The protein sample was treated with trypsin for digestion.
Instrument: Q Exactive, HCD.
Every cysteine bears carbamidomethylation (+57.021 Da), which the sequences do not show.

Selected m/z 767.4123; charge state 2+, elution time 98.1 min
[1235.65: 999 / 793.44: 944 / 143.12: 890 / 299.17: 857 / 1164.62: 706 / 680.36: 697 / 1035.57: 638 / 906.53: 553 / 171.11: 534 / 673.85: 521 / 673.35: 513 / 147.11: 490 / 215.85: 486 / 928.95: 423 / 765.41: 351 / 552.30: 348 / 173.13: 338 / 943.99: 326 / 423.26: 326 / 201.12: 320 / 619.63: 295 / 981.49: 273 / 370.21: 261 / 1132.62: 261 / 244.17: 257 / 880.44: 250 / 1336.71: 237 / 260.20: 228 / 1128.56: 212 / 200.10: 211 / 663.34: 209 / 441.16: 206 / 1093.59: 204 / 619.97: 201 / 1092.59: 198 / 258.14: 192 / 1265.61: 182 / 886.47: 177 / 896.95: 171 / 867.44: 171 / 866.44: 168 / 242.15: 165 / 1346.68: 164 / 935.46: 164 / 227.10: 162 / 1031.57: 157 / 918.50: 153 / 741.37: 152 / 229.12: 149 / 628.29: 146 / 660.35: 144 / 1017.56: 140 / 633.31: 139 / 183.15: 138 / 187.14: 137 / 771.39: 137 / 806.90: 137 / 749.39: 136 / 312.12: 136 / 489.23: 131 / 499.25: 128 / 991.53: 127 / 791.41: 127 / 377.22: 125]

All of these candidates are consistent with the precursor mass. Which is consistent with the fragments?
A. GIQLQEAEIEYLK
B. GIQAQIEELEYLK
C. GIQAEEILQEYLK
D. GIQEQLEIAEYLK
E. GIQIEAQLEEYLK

Option C.

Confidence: near certain
Peaks accounted for: 147.11 y1 +K, 260.20 y2 +L, 423.26 y3 +Y, 552.30 y4 +E, 680.36 y5 +Q, 793.44 y6 +L, 906.53 y7 +I, 1035.57 y8 +E, 1164.62 y9 +E, 1235.65 y10 +A, 171.11 b2 +GI, 299.17 b3 +Q, 370.21 b4 +A, 499.25 b5 +E, 628.29 b6 +E, 663.34 y5-NH3, 1017.56 y8-H2O, 1346.68 y11-NH3, 673.35 y11-H2O 2+, 143.12 a2, 200.10 internal QA, 242.15 internal IQ, 673.85 y11-H2O 2+ iso1
Likely also present: ESDDPM(ox)AYIHFTAEGEVTFK, charge 3, m/z 768.34; its peaks: 880.44 y8, 981.49 y9, 1128.56 y10, 1265.61 y11